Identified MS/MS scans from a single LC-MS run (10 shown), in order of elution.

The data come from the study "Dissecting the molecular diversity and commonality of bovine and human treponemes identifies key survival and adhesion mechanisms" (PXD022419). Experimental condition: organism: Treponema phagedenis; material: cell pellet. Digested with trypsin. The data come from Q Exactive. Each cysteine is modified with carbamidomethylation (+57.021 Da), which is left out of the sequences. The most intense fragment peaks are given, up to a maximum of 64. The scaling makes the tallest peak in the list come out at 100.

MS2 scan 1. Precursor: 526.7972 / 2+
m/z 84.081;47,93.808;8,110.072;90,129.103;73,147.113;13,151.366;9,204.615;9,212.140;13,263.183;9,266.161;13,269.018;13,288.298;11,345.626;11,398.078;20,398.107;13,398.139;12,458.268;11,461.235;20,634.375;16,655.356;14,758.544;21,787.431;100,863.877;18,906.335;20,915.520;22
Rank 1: HKGGIVGGAEK
Confidence in the match: 0.90
Not ruled out: none close
Elemental formula: C45H77N15O14
Calculated monoisotopic mass: 1051.5774 Da
Error: +2.3 ppm
Matched intensity: 64%
Bond coverage: 4 of 10
Neutral mass: 1051.580 Da
Ion assignments: 147.113 = y1 +K, 461.235 = y5, 787.431 = y9, 915.520 = y10 +K, 458.268 = y10^2, 266.161 = b2 +HK, 129.103 = y1-H2O, 84.081 = immonium K-NH3, 110.072 = immonium H

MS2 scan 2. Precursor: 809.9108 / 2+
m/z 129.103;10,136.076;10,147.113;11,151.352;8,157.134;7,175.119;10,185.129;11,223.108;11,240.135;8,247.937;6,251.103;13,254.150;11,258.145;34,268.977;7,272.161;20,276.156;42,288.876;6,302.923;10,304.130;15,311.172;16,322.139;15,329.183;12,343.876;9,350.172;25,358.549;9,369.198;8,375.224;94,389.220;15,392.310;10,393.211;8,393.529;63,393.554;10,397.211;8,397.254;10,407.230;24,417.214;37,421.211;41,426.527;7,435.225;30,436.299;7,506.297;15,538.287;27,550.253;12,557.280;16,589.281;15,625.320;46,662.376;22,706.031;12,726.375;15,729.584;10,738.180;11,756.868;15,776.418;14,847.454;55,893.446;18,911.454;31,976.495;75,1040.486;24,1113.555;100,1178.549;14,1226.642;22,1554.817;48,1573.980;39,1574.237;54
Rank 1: VTQLHEANPM[+15.9949]LGHR
Confidence in the match: 0.90
Not ruled out: none close
Elemental formula: C68H111N23O21S
Calculated monoisotopic mass: 1617.8046 Da
Error: +1.5 ppm
Matched intensity: 32%
Bond coverage: 7 of 13
Neutral mass: 1617.807 Da
Ion assignments: 175.119 = y1 +R, 369.198 = y3 +GH, 726.375 = y6 +PM[+15.9949]L, 911.454 = y8 +AN, 1040.486 = y9 +E, 589.281 = y10^2 +H, 329.183 = b3 +VTQ, 893.446 = b8, 662.376 = y6-CH4SO, 776.418 = y7-CH4SO, 847.454 = y8-CH4SO, 976.495 = y9-CH4SO, 1113.555 = y10-CH4SO, 557.280 = y10-CH4SO^2, 1226.642 = y11-CH4SO, 311.172 = b3-H2O

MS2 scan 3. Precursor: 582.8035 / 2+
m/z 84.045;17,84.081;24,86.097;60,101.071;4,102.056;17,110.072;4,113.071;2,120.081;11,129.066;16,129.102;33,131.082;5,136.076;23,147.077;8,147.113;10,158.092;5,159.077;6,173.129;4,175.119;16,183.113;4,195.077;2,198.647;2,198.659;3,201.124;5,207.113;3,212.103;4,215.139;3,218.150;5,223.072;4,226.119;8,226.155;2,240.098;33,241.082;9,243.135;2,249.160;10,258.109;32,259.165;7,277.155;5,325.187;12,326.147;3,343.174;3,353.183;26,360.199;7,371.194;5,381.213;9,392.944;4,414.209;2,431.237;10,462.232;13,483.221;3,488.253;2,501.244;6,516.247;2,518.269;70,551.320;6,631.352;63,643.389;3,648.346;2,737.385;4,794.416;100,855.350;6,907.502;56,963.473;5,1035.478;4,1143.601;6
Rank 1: EQIYISAGQR
Confidence in the match: 0.99
Not ruled out: none close
Elemental formula: C50H81N15O17
Calculated monoisotopic mass: 1163.5935 Da
Error: -0.9 ppm
Matched intensity: 74%
Bond coverage: 7 of 9
Neutral mass: 1163.592 Da
Ion assignments: 175.119 = y1 +R, 360.199 = y3 +GQ, 431.237 = y4 +A, 518.269 = y5 +S, 631.352 = y6 +I, 794.416 = y7 +Y, 907.502 = y8 +I, 258.109 = b2 +EQ, 371.194 = b3 +I, 158.092 = y1-NH3, 343.174 = y3-NH3, 414.209 = y4-NH3, 501.244 = y5-NH3, 240.098 = b2-H2O, 241.082 = b2-NH3, 353.183 = b3-H2O, 516.247 = b4-H2O, 102.056 = a1, 129.066 = int AG, 131.082 = int SA-CO, 159.077 = int SA, 173.129 = int IS-CO, 183.113 = int IS-H2O, 201.124 = int IS, 249.160 = int IY-CO, 277.155 = int IY, 84.045 = immonium E-H2O, 86.097 = immonium L/I, 101.071 = immonium Q, 136.076 = immonium Y

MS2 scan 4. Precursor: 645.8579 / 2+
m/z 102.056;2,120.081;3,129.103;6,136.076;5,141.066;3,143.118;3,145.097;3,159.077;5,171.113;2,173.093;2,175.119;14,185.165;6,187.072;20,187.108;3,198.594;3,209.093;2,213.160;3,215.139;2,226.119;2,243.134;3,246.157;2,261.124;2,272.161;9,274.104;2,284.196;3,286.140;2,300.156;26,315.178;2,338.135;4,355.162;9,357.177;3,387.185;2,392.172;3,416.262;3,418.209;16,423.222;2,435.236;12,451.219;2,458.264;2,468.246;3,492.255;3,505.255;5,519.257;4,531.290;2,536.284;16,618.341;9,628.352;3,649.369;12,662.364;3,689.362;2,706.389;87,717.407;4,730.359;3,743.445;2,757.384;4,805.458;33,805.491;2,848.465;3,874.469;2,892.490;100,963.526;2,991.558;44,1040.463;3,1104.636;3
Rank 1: GEIVSVGITPYR
Confidence in the match: 0.99
Not ruled out: none close
Elemental formula: C58H95N15O18
Calculated monoisotopic mass: 1289.6980 Da
Error: +2.6 ppm
Matched intensity: 79%
Bond coverage: 9 of 11
Neutral mass: 1289.701 Da
Ion assignments: 175.119 = y1 +R, 435.236 = y3 +PY, 536.284 = y4 +T, 649.369 = y5 +I, 706.389 = y6 +G, 805.458 = y7 +V, 892.490 = y8 +S, 991.558 = y9 +V, 1104.636 = y10 +I, 187.072 = b2 +GE, 300.156 = b3 +I, 418.209 = y3-NH3, 519.257 = y4-NH3, 689.362 = y6-NH3, 468.246 = b5-H2O, 159.077 = a2, 272.161 = a3, 143.118 = int GI-CO, 171.113 = int GI, 185.165 = int IV-CO, 187.108 = int VS, 213.160 = int IV, 215.139 = int IT, 243.134 = int EI, 261.124 = int PY, 102.056 = immonium E, 136.076 = immonium Y

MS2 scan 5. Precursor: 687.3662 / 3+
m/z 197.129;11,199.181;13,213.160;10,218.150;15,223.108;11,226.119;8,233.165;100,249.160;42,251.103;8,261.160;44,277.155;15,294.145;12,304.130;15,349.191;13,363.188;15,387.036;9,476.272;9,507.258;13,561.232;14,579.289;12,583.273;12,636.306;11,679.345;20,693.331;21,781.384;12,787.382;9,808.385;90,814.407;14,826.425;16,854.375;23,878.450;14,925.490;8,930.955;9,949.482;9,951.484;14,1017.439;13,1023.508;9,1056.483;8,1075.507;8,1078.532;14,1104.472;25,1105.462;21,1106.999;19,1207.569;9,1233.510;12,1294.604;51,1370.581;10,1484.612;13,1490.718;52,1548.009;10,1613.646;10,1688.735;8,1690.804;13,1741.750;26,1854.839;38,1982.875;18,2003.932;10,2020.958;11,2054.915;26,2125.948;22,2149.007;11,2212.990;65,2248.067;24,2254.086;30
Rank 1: KANLHDFVLTLPQGYDTK
Confidence in the match: 0.90
Not ruled out: none close
Elemental formula: C94H146N24O28
Calculated monoisotopic mass: 2059.0738 Da
Error: +1.4 ppm
Matched intensity: 11%
Bond coverage: 5 of 17
Neutral mass: 2059.077 Da
Ion assignments: 363.188 = y3 +DTK, 583.273 = y5 +GY, 808.385 = y7 +PQ, 826.425 = b7, 925.490 = b8 +V
Likely co-fragmented peptide: FLIYSAAELKENHESYSMESAMAK, charge 4, m/z 688.08; its peaks: 218.150 = y2, 261.160 = b2, 349.191 = y3, 507.258 = y5, 636.306 = y6, 854.375 = y8, 1017.439 = y9, 1104.472 = y10, 1233.510 = y11, 1370.581 = y12, 1484.612 = y13, 1741.750 = y15, 1854.839 = y16, 2054.915 = y18, 2125.948 = y19, 2212.990 = y20

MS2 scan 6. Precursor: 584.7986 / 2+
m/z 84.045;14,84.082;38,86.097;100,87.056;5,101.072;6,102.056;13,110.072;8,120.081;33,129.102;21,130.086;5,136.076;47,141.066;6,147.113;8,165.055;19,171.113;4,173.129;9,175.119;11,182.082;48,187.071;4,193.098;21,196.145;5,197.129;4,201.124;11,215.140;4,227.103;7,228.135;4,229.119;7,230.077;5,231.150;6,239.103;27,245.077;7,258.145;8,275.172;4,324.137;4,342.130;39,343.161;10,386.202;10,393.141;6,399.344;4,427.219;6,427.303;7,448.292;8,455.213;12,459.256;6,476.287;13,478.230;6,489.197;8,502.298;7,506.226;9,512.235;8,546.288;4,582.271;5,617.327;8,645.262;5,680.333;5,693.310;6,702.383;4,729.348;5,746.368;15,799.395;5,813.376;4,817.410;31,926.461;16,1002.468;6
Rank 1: KVTFPEDLGY
Confidence in the match: 0.99
Not ruled out: none close
Elemental formula: C55H81N11O17
Calculated monoisotopic mass: 1167.5812 Da
Error: +1.2 ppm
Matched intensity: 57%
Bond coverage: 5 of 9
Neutral mass: 1167.583 Da
Ion assignments: 182.082 = y1 +Y, 239.103 = y2 +G, 693.310 = y6, 476.287 = b4, 702.383 = b6 +PE, 817.410 = b7 +D, 459.256 = b4-NH3, 799.395 = b7-H2O, 448.292 = a4, 342.130 = int PED, 455.213 = int PEDL, 489.197 = int FPED, 512.235 = int PEDLG, 84.045 = immonium E-H2O, 84.082 = immonium K-NH3, 86.097 = immonium L/I, 102.056 = immonium E, 120.081 = immonium F, 136.076 = immonium Y
Likely co-fragmented peptide: IDNYIGESIEDVQQK, charge 3, m/z 584.29; its peaks: 147.113 = y1, 229.119 = b2, 275.172 = y2, 343.161 = b3, 502.298 = y4, 506.226 = b4, 617.327 = y5, 746.368 = y6

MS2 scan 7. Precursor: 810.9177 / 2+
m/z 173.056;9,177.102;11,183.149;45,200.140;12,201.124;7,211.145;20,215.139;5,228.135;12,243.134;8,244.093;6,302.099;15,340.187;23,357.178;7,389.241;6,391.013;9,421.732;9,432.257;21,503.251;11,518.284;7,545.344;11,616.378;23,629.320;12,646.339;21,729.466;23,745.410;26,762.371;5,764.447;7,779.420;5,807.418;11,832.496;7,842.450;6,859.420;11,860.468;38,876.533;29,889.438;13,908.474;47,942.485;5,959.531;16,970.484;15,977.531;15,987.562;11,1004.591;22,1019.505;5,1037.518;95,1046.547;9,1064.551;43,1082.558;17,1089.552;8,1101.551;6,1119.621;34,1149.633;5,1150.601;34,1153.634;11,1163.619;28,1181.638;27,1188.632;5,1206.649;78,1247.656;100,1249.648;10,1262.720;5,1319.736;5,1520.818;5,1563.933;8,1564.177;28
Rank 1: GDELSDQFLAIGTVR
Confidence in the match: 0.99
Not ruled out: none close
Elemental formula: C70H113N19O25
Calculated monoisotopic mass: 1619.8155 Da
Error: +3.3 ppm
Matched intensity: 24%
Bond coverage: 10 of 14
Neutral mass: 1619.821 Da
Ion assignments: 432.257 = y4, 545.344 = y5 +I, 616.378 = y6 +A, 729.466 = y7 +L, 876.533 = y8 +F, 1004.591 = y9 +Q, 1119.621 = y10 +D, 1206.649 = y11 +S, 1319.736 = y12 +L, 173.056 = b2 +GD, 302.099 = b3 +E, 987.562 = y9-NH3, 1188.632 = y11-H2O

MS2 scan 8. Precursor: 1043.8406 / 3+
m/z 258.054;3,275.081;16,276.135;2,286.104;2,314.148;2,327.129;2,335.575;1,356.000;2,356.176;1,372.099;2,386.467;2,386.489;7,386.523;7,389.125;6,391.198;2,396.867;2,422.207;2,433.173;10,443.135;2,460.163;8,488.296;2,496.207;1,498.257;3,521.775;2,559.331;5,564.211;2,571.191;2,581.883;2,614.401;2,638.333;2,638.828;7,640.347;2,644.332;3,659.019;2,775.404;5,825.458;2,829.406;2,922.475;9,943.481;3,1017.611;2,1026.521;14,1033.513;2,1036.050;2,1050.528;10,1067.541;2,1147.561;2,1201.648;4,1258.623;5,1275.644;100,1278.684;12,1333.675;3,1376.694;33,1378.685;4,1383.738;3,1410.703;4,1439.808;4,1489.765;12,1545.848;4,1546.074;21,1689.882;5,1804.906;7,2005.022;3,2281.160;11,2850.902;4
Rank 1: NCNAQYVFQSLDSLLTPQQFSEAANRK
Confidence in the match: 0.99
Not ruled out: none close
Elemental formula: C135H209N39O45S
Calculated monoisotopic mass: 3128.4985 Da
Error: +0.5 ppm
Matched intensity: 59%
Bond coverage: 14 of 26
Neutral mass: 3128.500 Da
Ion assignments: 488.296 = y4, 559.331 = y5 +A, 775.404 = y7 +SE, 922.475 = y8 +F, 1050.528 = y9 +Q, 1275.644 = y11 +PQ, 638.333 = y11^2, 1376.694 = y12 +T, 1489.765 = y13 +L, 1689.882 = y15 +SL, 1804.906 = y16 +D, 2005.022 = y18 +SL, 275.081 = b2 +NC, 389.125 = b3 +N, 460.163 = b4 +A, 1033.513 = y9-NH3, 1258.623 = y11-NH3, 258.054 = b2-NH3, 372.099 = b3-NH3, 443.135 = b4-NH3, 571.191 = b5-NH3, 276.135 = int FQ, 314.148 = int NAQ, 391.198 = int QYV

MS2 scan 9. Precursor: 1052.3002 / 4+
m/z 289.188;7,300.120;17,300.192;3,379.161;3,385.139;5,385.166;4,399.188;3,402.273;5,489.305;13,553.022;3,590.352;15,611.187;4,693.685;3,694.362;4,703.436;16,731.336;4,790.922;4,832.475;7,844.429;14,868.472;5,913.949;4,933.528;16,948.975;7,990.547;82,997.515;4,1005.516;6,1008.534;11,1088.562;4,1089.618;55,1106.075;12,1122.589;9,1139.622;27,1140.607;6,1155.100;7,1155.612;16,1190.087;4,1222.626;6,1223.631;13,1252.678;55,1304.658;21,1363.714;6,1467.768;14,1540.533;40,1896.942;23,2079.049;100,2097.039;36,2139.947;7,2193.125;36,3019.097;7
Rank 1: LVSLVTHEENTKIDDMALSIVSETISQYVGTELTSLAAK
Confidence in the match: 0.99
Not ruled out: none close
Elemental formula: C183H305N45O65S
Calculated monoisotopic mass: 4205.1665 Da
Error: +1.2 ppm
Matched intensity: 76%
Bond coverage: 20 of 38
Neutral mass: 4205.172 Da
Ion assignments: 289.188 = y3 +AAK, 402.273 = y4 +L, 489.305 = y5 +S, 590.352 = y6 +T, 703.436 = y7 +L, 832.475 = y8 +E, 933.528 = y9 +T, 990.547 = y10 +G, 1089.618 = y11 +V, 1252.678 = y12 +Y, 1467.768 = y14 +SQ, 790.922 = y15^2 +I, 1155.612 = y22^2, 300.192 = b3 +LVS, 1008.534 = b9, 1122.589 = b10 +N, 1223.631 = b11 +T, 1896.942 = b17, 948.975 = b17^2, 1005.516 = b18^2 +L, 2097.039 = b19 +S, 1155.100 = b21^2 +IV, 1363.714 = y13-NH3, 2079.049 = b19-H2O, 2193.125 = b20-NH3, 1304.658 = b24-H2O^2, 379.161 = int SQY

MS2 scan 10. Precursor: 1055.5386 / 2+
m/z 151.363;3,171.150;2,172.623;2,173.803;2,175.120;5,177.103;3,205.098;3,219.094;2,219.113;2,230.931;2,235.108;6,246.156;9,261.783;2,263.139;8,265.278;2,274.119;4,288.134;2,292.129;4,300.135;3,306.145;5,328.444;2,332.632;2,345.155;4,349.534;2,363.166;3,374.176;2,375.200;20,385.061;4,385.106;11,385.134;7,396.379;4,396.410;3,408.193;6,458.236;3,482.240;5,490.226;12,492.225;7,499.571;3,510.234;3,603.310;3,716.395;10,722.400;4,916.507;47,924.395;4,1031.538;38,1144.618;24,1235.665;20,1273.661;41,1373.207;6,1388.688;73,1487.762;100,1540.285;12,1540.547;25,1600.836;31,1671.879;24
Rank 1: GFSFAIVDEIDSILIDEAR
Confidence in the match: 0.99
Not ruled out: none close
Elemental formula: C95H148N22O32
Calculated monoisotopic mass: 2109.0630 Da
Error: -0.2 ppm
Matched intensity: 75%
Bond coverage: 16 of 18
Neutral mass: 2109.063 Da
Ion assignments: 175.120 = y1 +R, 246.156 = y2 +A, 375.200 = y3 +E, 490.226 = y4 +D, 603.310 = y5 +I, 716.395 = y6 +L, 916.507 = y8 +SI, 1031.538 = y9 +D, 1144.618 = y10 +I, 1273.661 = y11 +E, 1388.688 = y12 +D, 1487.762 = y13 +V, 1600.836 = y14 +I, 1671.879 = y15 +A, 205.098 = b2 +GF, 292.129 = b3 +S, 510.234 = b5 +FA, 274.119 = b3-H2O, 492.225 = b5-H2O, 177.103 = a2, 482.240 = a5, 219.113 = int FA, 235.108 = int FS, 288.134 = int SFA-H2O, 306.145 = int SFA